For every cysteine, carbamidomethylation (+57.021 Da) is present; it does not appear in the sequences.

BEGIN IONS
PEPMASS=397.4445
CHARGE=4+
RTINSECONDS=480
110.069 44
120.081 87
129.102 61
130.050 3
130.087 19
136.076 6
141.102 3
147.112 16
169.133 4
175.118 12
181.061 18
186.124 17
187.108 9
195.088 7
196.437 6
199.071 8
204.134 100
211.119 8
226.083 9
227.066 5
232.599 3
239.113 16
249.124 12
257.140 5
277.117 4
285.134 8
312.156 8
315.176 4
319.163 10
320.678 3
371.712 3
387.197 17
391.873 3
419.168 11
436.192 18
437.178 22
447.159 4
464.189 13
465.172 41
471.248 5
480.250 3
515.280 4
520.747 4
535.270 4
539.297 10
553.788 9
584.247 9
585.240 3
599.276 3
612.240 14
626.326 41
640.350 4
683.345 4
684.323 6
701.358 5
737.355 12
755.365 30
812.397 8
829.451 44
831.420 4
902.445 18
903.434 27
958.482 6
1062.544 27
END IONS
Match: QDTHFESARPVDGK, confident
Formula: C67H103N21O24
Precursor mass error: +0.3 ppm
Bonds covered: 7 of 13
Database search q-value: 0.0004
Protein's organism: Sordaria macrospora
Residues whose order the peaks leave open: Q1-F5, A8-R9, P10-V11
Assignments: {"147.11": "y_1", "204.13": "y_2", "319.16": "y_3", "515.28": "y_5", "371.71": "y_7²⁺", "829.45": "y_8", "958.48": "y_9", "129.10": "y_1-H2O", "130.09": "y_1-NH3", "186.12": "y_2-H2O", "187.11": "y_2-NH3", "226.08": "b_2-H2O", "227.07": "b_2-NH3", "464.19": "b_4-H2O", "465.17": "b_4-NH3", "232.60": "b_4-H2O²⁺", "612.24": "b_5-NH3", "211.12": "internal-TH-CO", "239.11": "internal-TH", "249.12": "internal-FE-CO", "257.14": "internal-HF-CO", "277.12": "internal-FE", "285.13": "internal-HF", "312.16": "internal-PVD", "315.18": "internal-SAR", "110.07": "imm. H", "120.08": "imm. F"}

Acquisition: Origin (species): Sordaria macrospora. The sample: strain: R19027 (wild type); genotype: wild type; genome: PRJNA391581; material: mycelium; time: 7 days; medium: BMM liquid medium; method: trypsin digestion, pH 8. The peptides come from proteins digested with trypsin.